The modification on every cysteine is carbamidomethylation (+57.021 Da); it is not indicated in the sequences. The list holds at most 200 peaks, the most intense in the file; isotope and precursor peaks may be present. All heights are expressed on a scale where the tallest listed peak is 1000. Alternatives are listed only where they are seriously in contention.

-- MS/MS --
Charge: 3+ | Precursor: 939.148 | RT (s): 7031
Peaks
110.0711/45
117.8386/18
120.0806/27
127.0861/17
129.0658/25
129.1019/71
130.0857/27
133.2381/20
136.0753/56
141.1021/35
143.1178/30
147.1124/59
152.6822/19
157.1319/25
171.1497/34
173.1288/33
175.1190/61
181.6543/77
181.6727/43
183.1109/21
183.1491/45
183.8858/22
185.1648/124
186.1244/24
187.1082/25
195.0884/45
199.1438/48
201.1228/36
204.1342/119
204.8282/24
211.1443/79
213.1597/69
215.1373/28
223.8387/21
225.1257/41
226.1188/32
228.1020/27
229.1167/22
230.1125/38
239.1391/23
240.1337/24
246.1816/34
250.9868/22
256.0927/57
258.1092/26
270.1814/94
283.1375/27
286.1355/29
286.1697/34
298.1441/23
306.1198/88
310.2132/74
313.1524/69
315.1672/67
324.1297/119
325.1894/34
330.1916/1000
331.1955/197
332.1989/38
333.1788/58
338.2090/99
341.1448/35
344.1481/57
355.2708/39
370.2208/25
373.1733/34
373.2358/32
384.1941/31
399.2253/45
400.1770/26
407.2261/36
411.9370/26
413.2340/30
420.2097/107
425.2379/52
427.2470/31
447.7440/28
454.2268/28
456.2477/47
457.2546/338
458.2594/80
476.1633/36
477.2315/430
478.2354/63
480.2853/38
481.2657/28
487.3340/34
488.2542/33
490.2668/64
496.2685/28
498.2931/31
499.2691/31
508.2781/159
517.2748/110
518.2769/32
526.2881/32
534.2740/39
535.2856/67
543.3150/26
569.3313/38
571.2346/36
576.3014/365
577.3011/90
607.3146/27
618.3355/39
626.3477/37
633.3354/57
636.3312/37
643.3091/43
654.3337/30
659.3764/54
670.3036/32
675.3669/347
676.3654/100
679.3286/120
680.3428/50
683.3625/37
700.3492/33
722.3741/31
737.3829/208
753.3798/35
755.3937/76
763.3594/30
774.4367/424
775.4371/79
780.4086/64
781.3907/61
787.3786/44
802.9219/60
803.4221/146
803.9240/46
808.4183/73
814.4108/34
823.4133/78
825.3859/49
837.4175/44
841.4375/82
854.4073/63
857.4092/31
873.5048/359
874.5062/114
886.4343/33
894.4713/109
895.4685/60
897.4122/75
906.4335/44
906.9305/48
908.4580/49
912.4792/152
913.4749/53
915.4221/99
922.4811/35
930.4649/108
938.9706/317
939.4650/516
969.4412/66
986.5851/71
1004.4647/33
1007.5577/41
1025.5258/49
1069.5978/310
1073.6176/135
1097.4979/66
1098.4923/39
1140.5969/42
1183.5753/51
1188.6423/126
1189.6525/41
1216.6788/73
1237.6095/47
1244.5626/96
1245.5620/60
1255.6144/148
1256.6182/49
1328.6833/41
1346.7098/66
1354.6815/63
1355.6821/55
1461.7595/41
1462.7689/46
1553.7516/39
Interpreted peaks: y5 (477.2315) | y8 (774.4367) | y6 (576.3014) | y9 (873.5048) | y7 (675.3669) | b11 (912.4792) | b14 (1255.6144) | y11 (1073.6176) | y12 (1188.6423) | a2 (185.1648) | y2 (204.1342) | y9+i (874.5062) | b11-18 (894.4713) | y4 (420.2097) | y7+i (676.3654) | b3 (270.1814) | y6+i (577.3011) | b10 (841.4375) | y8+i (775.4371) | y10 (986.5851) | y1-18 (129.1019) | b2 (213.1597) | y3-18 (315.1672) | y14 (1346.7098) | y5+i (478.2354) | b15 (1354.6815) | b11-18+i (895.4685) | y1 (147.1124) | y3 (333.1788) | int LDD (344.1481) | b15+i (1355.6821) | b11+i (913.4749) | b14+i (1256.6182) | int VV (199.1438) | b14-18 (1237.6095) | y15+i (1462.7689) | int IGLD (399.2253) | b13 (1140.5969) | b12-18 (1007.5577) | y15 (1461.7595) | y12+i (1189.6525) | b6 (569.3313) | b5-18 (480.2853) | y5-18^2 (230.1125) | b8 (683.3625) | b7 (626.3477) | int SL (201.1228) | int VV-28 (171.1497) | int VDGT (373.1733) | int SL-28 (173.1288) | b9-18 (722.3741) | b5 (498.2931) | y1-17 (130.0857) | int AG (129.0658) | y2-17 (187.1082) | y2-18 (186.1244) | int LD (229.1167) | int SL-18 (183.1109)
Peptide: VIGLDAGGGTALDDVDGTDSLVVVVGSEGK
Confidence in the match: near certain, 99%
Theoretical neutral mass: 2814.4135 Da
Protein: Uncharacterized tRNA/rRNA methyltransferase Rv3579c (Rv3579c, P9WFY5)
Protein's organism: Mycobacterium tuberculosis
Precursor neutral mass: 2814.422 Da

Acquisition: Organism of origin: Mycobacterium tuberculosis H37Rv. The digest was prepared with trypsin. Instrument for these spectra: Orbitrap Eclipse.